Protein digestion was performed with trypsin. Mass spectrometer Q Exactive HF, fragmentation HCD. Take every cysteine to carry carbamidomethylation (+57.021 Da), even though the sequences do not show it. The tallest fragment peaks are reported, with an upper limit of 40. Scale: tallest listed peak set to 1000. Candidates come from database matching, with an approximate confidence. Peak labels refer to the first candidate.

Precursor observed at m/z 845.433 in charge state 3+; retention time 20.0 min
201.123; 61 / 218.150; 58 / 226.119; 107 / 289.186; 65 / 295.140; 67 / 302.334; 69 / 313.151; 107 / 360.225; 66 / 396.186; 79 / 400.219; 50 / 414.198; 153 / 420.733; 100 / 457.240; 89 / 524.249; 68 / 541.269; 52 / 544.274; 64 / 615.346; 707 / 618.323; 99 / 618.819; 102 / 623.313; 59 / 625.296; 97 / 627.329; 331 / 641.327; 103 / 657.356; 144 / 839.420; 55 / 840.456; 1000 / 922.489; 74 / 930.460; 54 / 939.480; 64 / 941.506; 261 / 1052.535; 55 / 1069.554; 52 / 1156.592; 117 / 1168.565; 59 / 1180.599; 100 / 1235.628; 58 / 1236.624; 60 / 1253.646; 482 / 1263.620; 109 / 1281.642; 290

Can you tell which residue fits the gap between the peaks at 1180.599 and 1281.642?
Spacing 101.043 -> threonine (T), residue mass 101.048.

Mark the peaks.
201.123: b2, 218.150: y2, 226.119: int(PQ), 289.186: y3, 295.140: int(NTP-H2O), 313.151: int(NTP), 360.225: y4, 400.219: int(PSSK), 414.198: int(TPSQ), 420.733: y9 2+, 524.249: int(PPASGN), 615.346: y7, 618.323: y13-H2O 2+, 618.819: y13-NH3 2+, 627.329: y13 2+, 641.327: b14 2+, 657.356: b7, 839.420: prec-H2O 3+, 840.456: y9, 922.489: b10, 930.460: y20-H2O 2+, 939.480: y20 2+, 941.506: y10, 1052.535: y11-NH3, 1069.554: y11, 1156.592: y12, 1180.599: b13, 1235.628: y13-H2O, 1236.624: y13-NH3, 1253.646: y13, 1263.620: b14-H2O, 1281.642: b14

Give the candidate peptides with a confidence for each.
ISGPSSKPPASGNTPSQTPQPGTAAAK
Reliability: 0.99

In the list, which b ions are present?
b2, b7, b10, b13 and b14.